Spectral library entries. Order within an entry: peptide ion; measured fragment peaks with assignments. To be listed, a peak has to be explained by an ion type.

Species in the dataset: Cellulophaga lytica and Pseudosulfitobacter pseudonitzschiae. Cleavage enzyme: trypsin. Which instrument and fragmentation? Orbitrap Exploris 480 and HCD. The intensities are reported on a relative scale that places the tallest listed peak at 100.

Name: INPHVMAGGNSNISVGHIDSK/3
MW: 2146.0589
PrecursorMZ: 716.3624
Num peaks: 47
110.071 8 imm(H)
129.102 8 y1-H2O
147.113 6 y1
200.140 7 a2
202.083 5 int(NS)
211.108 6 b2-NH3
228.134 22 b2
234.145 40 y2
235.119 26 int(PH)
334.187 8 int(PHV)
349.171 14 y3
381.188 5 int(SVGH)
421.721 11 y8^2
423.199 6 int(GHID)
434.252 7 a4
462.251 22 b4
465.228 5 int(PHVM)
478.263 6 y9^2
496.242 7 b10^2
530.753 7 b11-H2O^2
533.321 4 a5
536.267 6 int(PHVMA)
539.759 14 b11^2
561.315 16 b5
587.776 5 b12-H2O^2
588.272 7 b12-NH3^2
596.779 9 b12^2
599.317 10 y5
640.651 11 y19^3
640.985 14 y19^3 iso1
656.336 47 y6
692.356 9 b6
728.360 5 y15^2
755.404 28 y7
763.394 10 b7
793.886 7 y16^2
824.427 6 y8-H2O
842.437 100 y8
877.434 10 b9
955.522 21 y9
960.477 12 y19^2
991.480 11 b10
1060.498 5 b11-H2O
1069.565 10 y10
1078.509 11 b11
1175.536 5 b12-NH3
1192.553 17 b12
ID confidence: near certain, 99%

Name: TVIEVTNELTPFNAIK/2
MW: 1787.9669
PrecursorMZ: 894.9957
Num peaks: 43
120.081 4 imm(F)
129.102 11 y1-H2O
130.086 4 y1-NH3
147.113 12 y1
173.128 39 a2
201.124 69 b2
215.140 5 int(LT)
243.134 35 int(IE)
260.198 6 y2
312.154 6 int(EVT-H2O)
314.208 26 b3
330.166 6 int(EVT)
331.233 7 y3
342.203 15 int(VIE)
359.171 6 int(PFN)
415.257 7 a4
425.240 11 b4-H2O
430.208 13 int(PFNA)
443.250 50 b4
445.277 10 y4
514.323 5 a5
524.312 7 b5-H2O
542.323 12 b5
543.296 10 int(PFNAI)
625.357 6 b6-H2O
643.366 5 b6
672.375 7 y6-NH3
689.398 100 y6
790.448 47 y7
886.457 16 b8
903.535 31 y8
1032.573 20 y9
1129.592 5 y10-NH3
1146.617 32 y10
1229.647 4 y11-H2O
1247.664 65 y11
1329.697 6 y12-NH3
1346.735 21 y12
1347.734 22 y12 iso1
1475.773 16 y13
1476.777 19 y13 iso1
1588.865 5 y14
1589.859 6 y14 iso1
ID confidence: near certain, 99%

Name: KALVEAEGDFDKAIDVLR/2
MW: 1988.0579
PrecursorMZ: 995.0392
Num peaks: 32
158.092 24 y1-NH3
175.119 32 y1
295.213 17 b3-H2O
313.223 28 b3
384.297 25 a4
387.271 71 y3
412.292 60 b4
502.297 28 y4
541.335 45 b5
612.372 44 b6
615.383 16 y5
686.420 26 y6
741.418 54 b7
789.395 15 y14^2
814.517 69 y7
838.931 33 y15^2
895.473 46 y16^2
895.970 58 y16^2 iso1
913.456 35 b9
929.552 20 y8
930.995 34 y17^2
986.035 52 precursor-H2O^2
986.530 77 precursor-NH3^2
1076.615 48 y9
1175.561 36 b11
1191.633 24 y10
1248.662 100 y11
1377.703 70 y12
1448.741 85 y13
1577.782 76 y14
1602.794 22 b15
1676.849 21 y15
ID confidence: near certain, 99%